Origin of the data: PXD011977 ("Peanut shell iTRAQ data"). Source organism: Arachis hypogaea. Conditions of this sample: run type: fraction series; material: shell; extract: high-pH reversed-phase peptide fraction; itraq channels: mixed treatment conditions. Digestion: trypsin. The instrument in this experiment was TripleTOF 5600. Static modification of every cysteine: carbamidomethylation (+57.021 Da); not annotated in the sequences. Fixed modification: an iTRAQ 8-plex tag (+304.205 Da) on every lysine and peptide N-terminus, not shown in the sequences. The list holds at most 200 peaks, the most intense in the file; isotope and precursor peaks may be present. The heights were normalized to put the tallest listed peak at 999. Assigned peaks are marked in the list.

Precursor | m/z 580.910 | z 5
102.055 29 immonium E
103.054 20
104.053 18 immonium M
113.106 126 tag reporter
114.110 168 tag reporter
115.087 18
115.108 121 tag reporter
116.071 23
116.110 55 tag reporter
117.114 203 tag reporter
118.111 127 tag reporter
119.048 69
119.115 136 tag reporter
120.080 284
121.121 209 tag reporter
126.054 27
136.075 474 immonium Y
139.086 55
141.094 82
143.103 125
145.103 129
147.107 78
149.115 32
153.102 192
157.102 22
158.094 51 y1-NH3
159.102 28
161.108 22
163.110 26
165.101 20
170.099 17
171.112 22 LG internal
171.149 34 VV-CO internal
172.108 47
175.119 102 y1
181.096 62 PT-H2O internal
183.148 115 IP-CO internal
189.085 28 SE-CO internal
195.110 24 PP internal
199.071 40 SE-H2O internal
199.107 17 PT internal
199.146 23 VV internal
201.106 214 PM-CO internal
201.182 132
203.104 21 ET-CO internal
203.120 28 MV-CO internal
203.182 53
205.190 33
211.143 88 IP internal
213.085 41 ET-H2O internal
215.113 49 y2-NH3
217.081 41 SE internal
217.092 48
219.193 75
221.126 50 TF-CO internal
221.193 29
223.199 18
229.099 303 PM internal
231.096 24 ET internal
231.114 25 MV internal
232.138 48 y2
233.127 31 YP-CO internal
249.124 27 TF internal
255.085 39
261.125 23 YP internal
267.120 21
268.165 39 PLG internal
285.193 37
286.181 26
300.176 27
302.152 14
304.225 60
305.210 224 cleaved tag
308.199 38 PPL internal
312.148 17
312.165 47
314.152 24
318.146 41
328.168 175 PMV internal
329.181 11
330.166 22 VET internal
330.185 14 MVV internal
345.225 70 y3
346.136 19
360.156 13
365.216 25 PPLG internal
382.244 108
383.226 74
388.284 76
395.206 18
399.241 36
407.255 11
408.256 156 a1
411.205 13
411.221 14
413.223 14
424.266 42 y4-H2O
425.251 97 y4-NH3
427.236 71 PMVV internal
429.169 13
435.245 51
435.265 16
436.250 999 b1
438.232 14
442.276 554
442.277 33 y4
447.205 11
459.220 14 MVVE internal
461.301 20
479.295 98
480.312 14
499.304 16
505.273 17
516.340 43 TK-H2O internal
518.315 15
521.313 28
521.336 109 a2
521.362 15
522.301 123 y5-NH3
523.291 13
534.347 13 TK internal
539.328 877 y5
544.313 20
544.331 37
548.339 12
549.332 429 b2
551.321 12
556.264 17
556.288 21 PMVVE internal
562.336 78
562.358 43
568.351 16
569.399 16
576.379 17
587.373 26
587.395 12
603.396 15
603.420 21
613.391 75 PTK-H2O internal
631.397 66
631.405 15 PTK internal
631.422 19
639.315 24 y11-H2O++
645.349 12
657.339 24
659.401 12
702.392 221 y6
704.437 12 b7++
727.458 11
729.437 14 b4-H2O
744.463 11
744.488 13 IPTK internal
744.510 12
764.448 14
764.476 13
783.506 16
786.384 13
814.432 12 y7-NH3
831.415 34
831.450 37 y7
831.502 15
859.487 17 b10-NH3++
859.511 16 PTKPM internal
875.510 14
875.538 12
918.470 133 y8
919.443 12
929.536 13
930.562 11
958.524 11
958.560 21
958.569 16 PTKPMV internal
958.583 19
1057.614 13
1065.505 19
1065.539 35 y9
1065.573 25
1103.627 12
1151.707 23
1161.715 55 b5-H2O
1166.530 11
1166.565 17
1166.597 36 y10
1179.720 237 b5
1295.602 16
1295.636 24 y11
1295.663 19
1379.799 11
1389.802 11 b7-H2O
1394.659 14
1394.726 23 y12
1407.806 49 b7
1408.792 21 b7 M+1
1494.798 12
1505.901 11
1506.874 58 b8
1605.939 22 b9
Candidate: MIPTKPMVVETFSEYPPLGR - 0.99
Modifications: only the fixed ones
Theoretical neutral mass: 2899.5801 Da
Share of listed intensity explained: 65%
Precursor neutral mass: 2899.514 Da
Stretches of unproven order: P3-K5, P6-M7